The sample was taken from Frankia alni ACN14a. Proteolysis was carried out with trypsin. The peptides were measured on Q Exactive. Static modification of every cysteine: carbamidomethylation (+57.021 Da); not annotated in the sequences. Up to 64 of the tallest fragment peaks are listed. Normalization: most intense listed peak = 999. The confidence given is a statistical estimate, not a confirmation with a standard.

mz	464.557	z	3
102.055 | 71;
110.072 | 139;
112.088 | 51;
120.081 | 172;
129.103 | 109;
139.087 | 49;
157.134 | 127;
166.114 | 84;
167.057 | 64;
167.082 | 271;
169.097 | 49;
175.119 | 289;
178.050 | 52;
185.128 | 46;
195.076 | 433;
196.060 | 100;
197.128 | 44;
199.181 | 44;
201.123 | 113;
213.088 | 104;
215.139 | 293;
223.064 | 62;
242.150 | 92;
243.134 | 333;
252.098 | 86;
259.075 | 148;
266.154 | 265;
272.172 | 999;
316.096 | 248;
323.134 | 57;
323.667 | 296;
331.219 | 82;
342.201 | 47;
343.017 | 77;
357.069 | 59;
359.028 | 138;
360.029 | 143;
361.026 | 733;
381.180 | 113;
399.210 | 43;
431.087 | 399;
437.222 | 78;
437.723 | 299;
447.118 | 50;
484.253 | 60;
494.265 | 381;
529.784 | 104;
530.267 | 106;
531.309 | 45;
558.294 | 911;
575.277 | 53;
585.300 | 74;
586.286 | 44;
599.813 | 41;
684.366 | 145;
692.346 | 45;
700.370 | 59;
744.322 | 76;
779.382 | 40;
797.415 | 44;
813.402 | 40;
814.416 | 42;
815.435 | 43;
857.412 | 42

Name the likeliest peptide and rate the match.
1. EM[Oxidation]GALLDDAERR: 99%

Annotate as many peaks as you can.
a1 = 102.06, imm R-17 = 112.09, y2^2 = 166.11, y1 = 175.12, b2-64 = 213.09, internal GAL = 242.15, b2-18 = 259.08, y4^2 = 266.15, b3-18 = 316.10, y5^2 = 323.67, y2 = 331.22, internal LLD = 342.20, y6^2 = 381.18, y7^2 = 437.72, y8^2 = 494.27, y9^2 = 529.78, y10^2 = 558.29, y6-17 = 744.32, y7-17 = 857.41

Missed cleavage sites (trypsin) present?
It contains 1, located after R11.

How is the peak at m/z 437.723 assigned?
Peak m/z 437.723 -> y7^2: the last 7 residues (LDDAERR), charge 2+.